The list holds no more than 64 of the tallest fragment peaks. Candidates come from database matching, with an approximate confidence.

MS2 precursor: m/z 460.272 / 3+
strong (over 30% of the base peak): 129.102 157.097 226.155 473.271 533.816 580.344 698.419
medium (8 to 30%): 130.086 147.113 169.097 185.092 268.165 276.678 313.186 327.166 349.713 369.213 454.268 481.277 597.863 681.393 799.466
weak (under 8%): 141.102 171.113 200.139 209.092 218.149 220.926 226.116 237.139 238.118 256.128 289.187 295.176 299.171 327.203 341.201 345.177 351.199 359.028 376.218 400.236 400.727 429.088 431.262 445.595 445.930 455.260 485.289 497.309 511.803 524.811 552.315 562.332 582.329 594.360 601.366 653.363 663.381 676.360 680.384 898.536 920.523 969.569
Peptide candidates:
- SPKPAVTPKPSAAK (confidence 0.99)
Mods: none | Calculated monoisotopic mass: 1377.7980 Da | Bond coverage: 13 of 13 | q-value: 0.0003 | Source protein: Nucleolar and coiled-body phosphoprotein 1 (Nolc1, E9Q5C9) | Position in protein: 394-407 | Organism: Mus musculus | Observed mass: 1377.794 Da | Order not shown by the fragments: none
Ions assigned: 147.113 [y1]; 218.149 [y2]; 289.187 [y3]; 376.218 [y4]; 473.271 [y5]; 237.139 [y5²⁺]; 601.366 [y6]; 698.419 [y7]; 349.713 [y7²⁺]; 799.466 [y8]; 400.236 [y8²⁺]; 898.536 [y9]; 969.569 [y10]; 485.289 [y10²⁺]; 533.816 [y11²⁺]; 597.863 [y12²⁺]; 431.262 [y13³⁺]; 185.092 [b2]; 313.186 [b3]; 157.097 [b3²⁺]; 481.277 [b5]; 580.344 [b6]; 681.393 [b7]; 341.201 [b7²⁺]; 129.102 [y1-H2O]; 130.086 [y1-NH3]; 200.139 [y2-H2O]; 455.260 [y5-H2O]; 524.811 [y11-H2O²⁺]; 295.176 [b3-H2O]; 562.332 [b6-H2O]; 663.381 [b7-H2O]; 454.268 [precursor-H2O³⁺]; 141.102 [int(PA-CO)]; 169.097 [int(PA)]; 171.113 [int(AV)]; 226.155 [int(PK)]; 238.118 [int(PSA-H2O)]; 256.128 [int(PSA)]; 268.165 [int(PAV)]; 327.166 [int(PSAA)]; 327.203 [int(TPK)]; 369.213 [int(PAVT)]; 552.315 [int(PKPSAA)]; 594.360 [int(PKPAVT)]

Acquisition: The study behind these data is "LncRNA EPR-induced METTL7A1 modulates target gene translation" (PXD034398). Sample organism: Mus musculus. The study examines how the lncRNA EPR induces Mettl7a1 in mouse mammary gland cells and what METTL7A1 does in the cytoplasm. Mass spectrometry identified proteins co-purifying with FLAG-tagged METTL7A1 in NMuMG cells compared with mock cells, pointing to translation initiation factors and RNA-binding proteins. The sample was digested using trypsin. Instrument | Q Exactive.